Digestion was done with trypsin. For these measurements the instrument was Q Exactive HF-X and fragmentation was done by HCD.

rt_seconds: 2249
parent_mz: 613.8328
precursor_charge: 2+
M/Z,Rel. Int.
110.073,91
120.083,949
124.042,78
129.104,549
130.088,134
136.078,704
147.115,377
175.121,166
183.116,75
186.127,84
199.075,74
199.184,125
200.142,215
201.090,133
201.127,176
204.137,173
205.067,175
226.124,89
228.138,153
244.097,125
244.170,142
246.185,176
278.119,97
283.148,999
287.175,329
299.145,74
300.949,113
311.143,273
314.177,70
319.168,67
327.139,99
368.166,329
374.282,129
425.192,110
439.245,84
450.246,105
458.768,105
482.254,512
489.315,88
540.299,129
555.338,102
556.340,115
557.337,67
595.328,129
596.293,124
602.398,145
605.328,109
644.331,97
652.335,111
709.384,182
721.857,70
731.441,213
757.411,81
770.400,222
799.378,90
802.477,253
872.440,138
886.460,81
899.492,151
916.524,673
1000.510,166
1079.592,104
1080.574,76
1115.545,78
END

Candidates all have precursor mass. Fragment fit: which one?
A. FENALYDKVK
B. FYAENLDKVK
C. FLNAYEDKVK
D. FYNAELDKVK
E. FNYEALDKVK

Best fit: D

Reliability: 99%
Fragment ions: F immonium (120.083), y1-18 (129.104), y1-17 (130.088), Y immonium (136.078), y1 (147.115), int(AE) (201.090), y2 (246.185), int(YN) (278.119), a2 (283.148), b2 (311.143), int(AEL) (314.177), y3 (374.282), b3 (425.192), y8(2+) (458.768), y4 (489.315), y9(2+) (540.299), y5 (602.398), y6 (731.441), y7 (802.477), y8-17 (899.492), y8 (916.524), y9 (1079.592)